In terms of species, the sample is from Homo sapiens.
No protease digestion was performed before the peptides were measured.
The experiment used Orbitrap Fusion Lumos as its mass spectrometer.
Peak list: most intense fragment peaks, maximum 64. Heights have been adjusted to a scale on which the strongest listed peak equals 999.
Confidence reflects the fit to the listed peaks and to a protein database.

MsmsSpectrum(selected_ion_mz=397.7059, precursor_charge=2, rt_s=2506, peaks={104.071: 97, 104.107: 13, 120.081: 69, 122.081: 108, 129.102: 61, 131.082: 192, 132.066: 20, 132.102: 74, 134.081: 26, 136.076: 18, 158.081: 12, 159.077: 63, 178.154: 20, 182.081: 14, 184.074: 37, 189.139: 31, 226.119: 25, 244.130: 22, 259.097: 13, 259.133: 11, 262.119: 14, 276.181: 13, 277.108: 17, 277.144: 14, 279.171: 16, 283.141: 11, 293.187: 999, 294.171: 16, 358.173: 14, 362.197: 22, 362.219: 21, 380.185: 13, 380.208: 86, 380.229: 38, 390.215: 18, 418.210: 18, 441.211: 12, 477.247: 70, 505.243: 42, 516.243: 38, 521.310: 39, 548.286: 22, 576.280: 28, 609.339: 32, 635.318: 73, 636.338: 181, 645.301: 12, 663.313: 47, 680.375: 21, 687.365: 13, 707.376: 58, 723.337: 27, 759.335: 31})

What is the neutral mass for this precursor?
793.397 Da, i.e. (m/z − 1.00728) × 2.

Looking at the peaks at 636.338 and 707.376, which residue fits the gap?
The gap is 71.038, which matches alanine (A), residue mass 71.037.

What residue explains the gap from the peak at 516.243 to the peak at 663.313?
It works out to 147.070, which fits phenylalanine (F) (residue mass 147.068).

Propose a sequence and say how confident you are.
SADKGGFL
Chance of being right: 0.99

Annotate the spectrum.
131.082  a2
636.338  y6
132.102  y1
635.318  a7
120.081  F immonium
159.077  b2
707.376  y7
663.313  b7
521.310  y5
516.243  b6
390.215  int KGGF
279.171  y2
262.119  int GGF
358.173  int DKGG
441.211  b5-H2O
645.301  b7-H2O

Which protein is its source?
Tyrosine-protein kinase BAZ1B (BAZ1B, Q9UIG0), residues 642 to 649.

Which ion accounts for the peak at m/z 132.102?
m/z 132.102 is assigned as y1, that is, the last residue (L), charge 1+.

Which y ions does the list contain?
y1, y2, y5, y6 and y7.